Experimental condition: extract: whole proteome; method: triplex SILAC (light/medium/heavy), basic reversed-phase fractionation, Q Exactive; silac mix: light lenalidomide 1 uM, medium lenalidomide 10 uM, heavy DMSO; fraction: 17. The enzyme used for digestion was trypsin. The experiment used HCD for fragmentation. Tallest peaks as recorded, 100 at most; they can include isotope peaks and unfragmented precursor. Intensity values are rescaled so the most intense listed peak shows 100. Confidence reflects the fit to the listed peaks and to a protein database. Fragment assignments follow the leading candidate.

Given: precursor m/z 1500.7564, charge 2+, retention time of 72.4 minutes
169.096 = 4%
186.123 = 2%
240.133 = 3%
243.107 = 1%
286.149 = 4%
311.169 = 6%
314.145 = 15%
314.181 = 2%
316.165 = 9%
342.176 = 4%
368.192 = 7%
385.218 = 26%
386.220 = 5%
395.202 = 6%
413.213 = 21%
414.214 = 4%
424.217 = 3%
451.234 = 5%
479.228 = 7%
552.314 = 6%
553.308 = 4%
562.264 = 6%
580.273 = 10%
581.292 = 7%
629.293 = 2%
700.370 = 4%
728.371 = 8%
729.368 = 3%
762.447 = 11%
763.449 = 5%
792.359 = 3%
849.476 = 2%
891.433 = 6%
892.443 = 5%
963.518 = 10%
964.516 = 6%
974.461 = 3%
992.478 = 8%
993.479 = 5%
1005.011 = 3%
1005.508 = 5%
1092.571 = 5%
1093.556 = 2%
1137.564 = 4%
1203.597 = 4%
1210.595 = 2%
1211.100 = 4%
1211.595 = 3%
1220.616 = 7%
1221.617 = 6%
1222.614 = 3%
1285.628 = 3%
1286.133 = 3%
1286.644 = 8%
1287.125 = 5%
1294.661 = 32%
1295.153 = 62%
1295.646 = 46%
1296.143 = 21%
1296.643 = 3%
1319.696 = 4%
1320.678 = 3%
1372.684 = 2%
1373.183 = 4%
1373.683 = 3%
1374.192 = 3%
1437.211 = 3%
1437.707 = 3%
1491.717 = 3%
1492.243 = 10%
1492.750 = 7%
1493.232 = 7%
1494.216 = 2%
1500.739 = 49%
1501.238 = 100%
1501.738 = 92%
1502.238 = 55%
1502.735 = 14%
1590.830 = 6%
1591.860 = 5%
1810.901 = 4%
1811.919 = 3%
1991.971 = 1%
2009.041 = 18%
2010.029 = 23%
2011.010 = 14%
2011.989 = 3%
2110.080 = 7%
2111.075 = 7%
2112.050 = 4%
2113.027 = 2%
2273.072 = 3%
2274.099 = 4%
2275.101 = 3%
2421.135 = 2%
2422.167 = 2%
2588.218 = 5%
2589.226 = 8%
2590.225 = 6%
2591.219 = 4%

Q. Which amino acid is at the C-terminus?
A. Lysine (K)

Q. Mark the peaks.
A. int. PA = 169.096; int. GGAG = 243.107; a5 = 286.149; b5 = 314.145; int. PAF = 316.165; a6 = 385.218; a6 M+1 = 386.220; b6-H2O = 395.202; b6 = 413.213; b6 M+1 = 414.214; y3 = 424.217; int. PAFY = 479.228; y4 = 552.314; a8 = 553.308; int. PAFYT = 580.273; b8 = 581.292; a9 = 700.370; b9 = 728.371; b9 M+1 = 729.368; y6 = 762.447; y6 M+1 = 763.449; y7 = 849.476; b10 = 891.433; b10 M+1 = 892.443; y9 = 963.518; y9 M+1 = 964.516; b11-H2O = 974.461; b11 = 992.478; b11 M+1 = 993.479; y19^2 = 1005.011; y19^2 M+1 = 1005.508; y10 = 1092.571; y11-NH3 = 1203.597; y22^2 = 1210.595; y22^2 M+1 = 1211.100; y22^2 M+2 = 1211.595; y11 = 1220.616; y11 M+1 = 1221.617; y11 M+2 = 1222.614; y24-H2O^2 = 1285.628; y24-H2O^2 M+1 = 1286.133; y24-H2O^2 M+2 = 1286.644; y24^2 = 1294.661; y24^2 M+1 = 1295.153; y24^2 M+2 = 1295.646; y24^2 M+3 = 1296.143; y12 = 1319.696; y26^2 = 1372.684; y26^2 M+1 = 1373.183; y26^2 M+2 = 1373.683; y26^2 M+3 = 1374.192; precursor-NH3^2 = 1492.243; precursor-NH3^2 M+1 = 1492.750; y15 = 1590.830; y17 = 1810.901; y17 M+1 = 1811.919; y19-NH3 = 1991.971; y19 = 2009.041; y19 M+1 = 2010.029; y20 = 2110.080; y20 M+1 = 2111.075

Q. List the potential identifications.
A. AGGAGVPAFYTPTGYGTLVQEGGSPIKYNK [99%]

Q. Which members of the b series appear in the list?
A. b5, b6, b8, b9, b10 and b11.

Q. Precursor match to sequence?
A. Theory gives m/z 1500.7587; the error is then -1.5 ppm.

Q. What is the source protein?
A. Succinyl-CoA:3-ketoacid coenzyme A transferase 1, mitochondrial (OXCT1, P55809), residues 147 to 176.